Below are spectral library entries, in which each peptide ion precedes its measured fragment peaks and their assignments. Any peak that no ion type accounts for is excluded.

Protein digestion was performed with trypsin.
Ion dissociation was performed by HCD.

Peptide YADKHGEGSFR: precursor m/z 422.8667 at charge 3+
mz 110.070; height 141; ion H immonium
mz 112.086; height 46; ion R-17 immonium
mz 120.080; height 42; ion F immonium
mz 136.075; height 999; ion Y immonium
mz 175.118; height 309; ion y(1)
mz 207.111; height 224; ion a(2)
mz 395.186; height 580; ion y(7)(2+)
mz 459.232; height 163; ion y(8)(2+)
mz 466.241; height 221; ion y(4)
mz 516.743; height 139; ion y(9)(2+)
mz 543.756; height 73; ion y(10)-17(2+)
mz 552.263; height 300; ion y(10)(2+)
mz 595.278; height 75; ion y(5)
mz 652.305; height 648; ion y(6)
mz 789.363; height 313; ion y(7)
ID confidence: 0.99